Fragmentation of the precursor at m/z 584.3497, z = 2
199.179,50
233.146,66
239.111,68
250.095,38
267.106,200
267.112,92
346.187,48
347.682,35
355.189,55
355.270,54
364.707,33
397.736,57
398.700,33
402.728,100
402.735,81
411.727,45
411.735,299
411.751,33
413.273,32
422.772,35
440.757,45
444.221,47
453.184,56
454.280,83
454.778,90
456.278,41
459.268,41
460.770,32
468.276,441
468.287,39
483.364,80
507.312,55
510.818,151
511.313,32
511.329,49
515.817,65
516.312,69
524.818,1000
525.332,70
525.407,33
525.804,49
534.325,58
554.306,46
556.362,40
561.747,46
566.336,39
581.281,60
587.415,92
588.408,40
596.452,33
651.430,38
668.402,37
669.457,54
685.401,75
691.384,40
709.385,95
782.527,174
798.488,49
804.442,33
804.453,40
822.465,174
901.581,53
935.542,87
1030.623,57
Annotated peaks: y2 +LT 233.146, y5 +KLI 587.415, y7 +WK 901.581, y8 +E 1030.623, y8++ 515.817, b2 +HE 267.112, b3 +W 453.184, b4 +K 581.281, b5 +K 709.385, b5++ 355.189, b6 +L 822.465, b6++ 411.735, b7 +I 935.542, b7++ 468.276, b8++ +L 524.818, y8-NH3++ 507.312, b5-H2O++ 346.187, b6-H2O 804.453, b6-H2O++ 402.728, b7-H2O++ 459.268, b8-NH3++ 516.312, a2 239.111, KLI internal 355.270, EWK internal 444.221, KKLI internal 483.364, WKKL internal 556.362
Sequences that fit: {"HEWKKLILT": 0.99}
Modified residues: none
Monoisotopic mass: 1166.6812 Da
Share of listed intensity explained: 61%
Backbone bonds with an ion: 8 of 8
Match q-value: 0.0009
Measured neutral mass: 1166.685 Da
Stretches of unproven order: none

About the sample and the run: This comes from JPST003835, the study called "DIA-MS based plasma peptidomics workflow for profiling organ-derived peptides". Species: Mus musculus. Recorded for this sample: material: kidney; extract: endogenous peptide extract. The peptides were measured without protease digestion. Instrument used: timsTOF HT.